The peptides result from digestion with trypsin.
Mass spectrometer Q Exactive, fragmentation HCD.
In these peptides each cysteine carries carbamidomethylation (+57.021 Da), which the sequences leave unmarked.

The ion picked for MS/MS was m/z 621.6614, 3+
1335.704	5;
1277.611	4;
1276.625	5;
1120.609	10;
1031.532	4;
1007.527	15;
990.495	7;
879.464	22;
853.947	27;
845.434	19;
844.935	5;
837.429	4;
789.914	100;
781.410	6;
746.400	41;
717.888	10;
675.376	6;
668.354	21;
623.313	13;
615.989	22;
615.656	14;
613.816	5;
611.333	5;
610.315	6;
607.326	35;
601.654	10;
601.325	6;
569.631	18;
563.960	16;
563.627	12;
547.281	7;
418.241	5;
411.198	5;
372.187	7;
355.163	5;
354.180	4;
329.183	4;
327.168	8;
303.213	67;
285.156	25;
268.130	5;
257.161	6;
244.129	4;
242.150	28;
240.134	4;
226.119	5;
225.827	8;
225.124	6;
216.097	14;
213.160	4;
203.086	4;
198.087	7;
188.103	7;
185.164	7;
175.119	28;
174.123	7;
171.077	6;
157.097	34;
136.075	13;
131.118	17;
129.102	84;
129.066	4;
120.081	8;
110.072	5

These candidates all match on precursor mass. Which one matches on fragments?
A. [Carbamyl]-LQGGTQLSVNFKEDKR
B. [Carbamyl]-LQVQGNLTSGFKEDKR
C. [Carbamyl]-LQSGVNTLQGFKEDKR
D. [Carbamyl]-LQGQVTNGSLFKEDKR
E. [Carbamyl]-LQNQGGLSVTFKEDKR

Answer C: [Carbamyl]-LQSGVNTLQGFKEDKR.

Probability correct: 85%
Assignments: 120.081 (Imm-F), 129.102 (a1), 157.097 (b1), 175.119 (y1), 188.103 (int. QS-CO), 198.087 (int. QS-H2O), 216.097 (int. QS), 242.150 (int. LQ), 244.129 (int. DK), 257.161 (a2), 268.130 (b2-NH3), 285.156 (b2), 303.213 (y2), 329.183 (int. NTL), 354.180 (b3-H2O), 355.163 (b3-NH3), 372.187 (b3), 411.198 (b4-H2O), 418.241 (y3), 547.281 (y4), 569.631 (y15³⁺), 611.333 (y10²⁺), 615.656 (precursor-H2O³⁺), 615.989 (precursor-NH3³⁺), 668.354 (y11²⁺), 675.376 (y5), 717.888 (y12²⁺), 746.400 (y13²⁺), 789.914 (y14²⁺), 844.935 (b15²⁺), 845.434 (y15-NH3²⁺), 853.947 (y15²⁺), 879.464 (y7), 990.495 (y8-NH3), 1007.527 (y8), 1120.609 (y9), 1335.704 (y11)